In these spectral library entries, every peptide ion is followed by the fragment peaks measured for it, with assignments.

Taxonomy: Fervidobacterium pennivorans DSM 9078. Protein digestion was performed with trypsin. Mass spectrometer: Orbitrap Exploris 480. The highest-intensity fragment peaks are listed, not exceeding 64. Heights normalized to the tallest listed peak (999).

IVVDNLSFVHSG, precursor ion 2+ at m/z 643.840
120.081	990	immonium F
129.102	160	?
130.086	37	?
136.075	144	?
147.113	115	?
171.149	49	?
175.119	150	?
183.114	32	?
183.150	37	?
185.165	545	a2
201.123	37	?
205.098	43	?
213.087	81	?
213.160	388	b2
215.140	60	?
218.151	55	?
225.099	33	?
226.553	392	?
229.155	57	?
233.165	825	?
237.134	33	?
255.146	48	?
258.090	46	?
261.128	35	?
261.160	243	?
272.172	133	?
282.119	74	y3-H2O
300.130	227	y3
320.124	197	?
329.144	46	?
365.219	176	?
376.150	33	?
385.255	90	?
399.203	48	y4
428.199	106	?
480.245	129	?
491.177	253	?
545.290	101	?
546.269	70	y5
548.191	34	?
610.255	61	?
633.299	91	y6
638.248	81	?
659.318	36	?
709.284	43	?
758.344	93	?
810.296	94	?
817.455	40	?
837.377	47	?
855.389	999	?
860.432	56	y8
881.346	46	?
912.458	44	?
957.385	32	?
958.431	36	y9-NH3
970.409	60	?
975.457	127	y9
1027.436	421	?
1057.510	39	y10-NH3
1074.505	123	y10
1075.527	76	?
1173.604	42	y11
1174.499	197	?
1175.521	81	?
How sure: 99%

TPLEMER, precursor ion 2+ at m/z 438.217
120.080	100	?
129.102	999	?
130.086	133	?
136.075	207	?
147.112	187	?
153.101	34	?
166.086	24	?
169.096	27	?
171.112	163	a2
175.119	197	y1
183.114	28	?
183.148	164	?
191.080	42	?
199.107	110	b2
199.179	165	?
200.138	27	?
211.143	61	?
215.138	54	?
226.543	140	?
227.102	50	?
227.176	26	?
233.164	38	?
235.106	44	?
240.134	92	?
242.185	70	?
243.133	40	?
253.118	50	?
261.160	29	?
268.138	28	?
275.207	107	?
310.175	35	?
322.150	27	?
340.186	40	int(PLE)
341.254	27	?
343.196	77	?
372.219	88	?
386.235	40	?
387.693	253	y6++
404.248	29	?
417.228	81	?
430.225	30	?
435.199	98	y3
456.282	57	?
469.224	49	?
514.260	40	?
517.332	86	?
525.266	41	?
543.312	54	?
546.233	40	y4-H2O
564.239	326	y4
569.361	49	?
609.326	24	?
617.265	51	?
628.350	93	?
646.369	38	?
671.390	48	?
677.322	384	y5
698.386	30	?
699.378	118	?
700.392	41	?
743.427	232	?
774.380	123	y6
795.455	25	?
858.454	82	?
How sure: 99%

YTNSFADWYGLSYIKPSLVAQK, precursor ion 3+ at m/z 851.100
120.081	251	immonium F
129.067	41	?
129.102	199	y1-H2O
130.086	35	y1-NH3
136.076	999	immonium Y
147.113	119	y1
159.092	177	immonium W
174.088	51	int(NS-CO)
192.102	316	?
202.083	109	int(NS)
207.113	37	int(SF-CO)
216.097	73	int(TN)
226.553	435	?
230.080	37	?
232.118	68	?
233.166	48	?
235.109	37	int(SF)
237.123	395	a2
240.134	40	?
247.108	80	b2-H2O
257.161	41	y2-H2O
258.145	83	y2-NH3
265.119	235	b2
275.172	59	y2
285.120	53	?
302.114	54	int(DW)
331.140	43	int(NSF-H2O)
334.139	59	int(FAD)
346.209	145	y3
349.150	57	int(NSF)
361.151	93	b3-H2O
373.152	56	int(ADW)
379.162	44	b3
420.189	35	int(NSFA)
421.173	54	int(SFAD)
432.189	33	?
445.278	52	y4
448.184	64	b4-H2O
466.193	51	b4
525.340	50	?
645.396	36	y6
702.414	71	y13++
724.436	53	y7-H2O
742.447	434	y7
783.950	139	y14++
870.542	240	y8
876.993	85	y15++
934.499	70	y16++
935.001	106	y16++ isotope
952.981	36	?
970.025	145	y17++
983.637	110	?
1003.582	47	?
1015.552	37	?
1043.546	49	y18++
1044.051	92	y18++ isotope
1087.073	39	y19++
1087.578	88	y19++ isotope
1144.089	55	y20++
1146.689	120	y10
1233.720	260	y11
1346.804	41	y12
1403.828	204	y13
1566.897	89	y14
How sure: 99%

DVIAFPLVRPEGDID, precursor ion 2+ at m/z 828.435
120.081	132	immonium F
129.102	78	?
136.075	84	?
147.112	35	?
157.134	58	int(IA-CO)
172.072	32	?
183.149	32	int(PL-CO)
185.128	131	int(IA)
185.162	26	?
187.108	191	a2
187.142	42	?
211.144	44	int(PL)
212.103	25	?
215.102	365	b2
226.546	66	?
242.150	30	?
243.108	27	?
246.181	37	?
283.168	30	?
285.156	44	?
299.172	29	?
310.219	30	?
311.171	43	?
312.193	45	?
328.186	488	b3
334.139	59	?
339.165	42	?
356.192	95	?
367.233	26	?
371.233	25	?
399.223	290	b4
405.212	28	?
410.203	43	?
424.252	34	?
432.731	38	?
433.206	41	?
441.286	47	?
447.221	28	?
456.318	170	?
457.332	43	?
466.315	28	int(PLVR)
523.286	36	?
555.793	33	y10++
619.382	32	?
645.270	40	y6
692.411	32	int(PLVRPE)
720.429	47	?
801.369	78	y7
833.516	57	?
864.456	177	?
900.442	64	y8
977.542	41	?
995.553	28	?
1003.620	135	?
1011.542	56	?
1013.530	64	y9
1082.570	34	?
1093.561	29	?
1110.577	999	y10
1116.707	67	?
1133.099	25	?
1187.740	124	?
1257.645	219	y11
1328.682	193	y12
How sure: 99%